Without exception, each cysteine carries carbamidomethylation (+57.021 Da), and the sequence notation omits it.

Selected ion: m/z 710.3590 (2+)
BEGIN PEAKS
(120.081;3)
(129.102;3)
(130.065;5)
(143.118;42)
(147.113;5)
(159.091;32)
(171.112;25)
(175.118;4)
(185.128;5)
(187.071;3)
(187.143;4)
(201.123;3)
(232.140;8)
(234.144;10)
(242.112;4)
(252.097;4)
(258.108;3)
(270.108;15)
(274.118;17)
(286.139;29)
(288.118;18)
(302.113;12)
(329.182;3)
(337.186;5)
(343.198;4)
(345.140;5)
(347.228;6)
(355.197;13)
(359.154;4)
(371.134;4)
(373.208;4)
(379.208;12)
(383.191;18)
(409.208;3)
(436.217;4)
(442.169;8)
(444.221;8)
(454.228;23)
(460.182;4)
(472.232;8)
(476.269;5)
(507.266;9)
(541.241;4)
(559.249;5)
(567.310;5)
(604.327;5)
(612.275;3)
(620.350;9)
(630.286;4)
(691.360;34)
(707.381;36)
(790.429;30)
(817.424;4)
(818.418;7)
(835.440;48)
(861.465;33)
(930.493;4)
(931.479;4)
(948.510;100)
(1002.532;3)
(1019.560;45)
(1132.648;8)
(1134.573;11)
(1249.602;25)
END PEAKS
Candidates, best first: {"AVDWSAVSQELSK": "almost certain, 99%"}
Calculated monoisotopic mass: 1418.7042 Da; Intensity explained: 45%; Cleavages seen: 10 of 12; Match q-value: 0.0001; Protein: glutamate--tRNA ligase (AXG93_1923s1220, A0A176VFJ1); Residues whose order the peaks leave open: A1-V2, W4-S5
Ion assignments:
129.102,y1-18
143.118,a2
147.113,y1
159.091,imm. W
171.112,b2
201.123,internal LS
234.144,y2
258.108,internal QE
274.118,internal WS
286.139,b3
302.113,internal DW
345.140,internal SQE
347.228,y3
444.221,internal WSAV
460.182,internal DWSA
476.269,y4
541.241,b5-18
559.249,b5
604.327,y5
612.275,b6-18
630.286,b6
691.360,y6
790.429,y7
861.465,y8
930.493,y9-18
931.479,y9-17
1134.573,y10
1249.602,y11

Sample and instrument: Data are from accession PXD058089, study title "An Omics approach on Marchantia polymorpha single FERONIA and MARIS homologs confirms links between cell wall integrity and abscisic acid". The origin of the sample is Marchantia polymorpha. Recorded for this sample: run type: fraction series; material: thallus with rhizoids; pooled conditions: Tak-1, Tak-2, Mpfer-1, Mpmri-1; extract: strong cation exchange fractionation; fraction: SCX fraction 6. Enzymatic digestion was performed using trypsin. The mass spectrometer used was Q Exactive Plus, with HCD as the fragmentation method.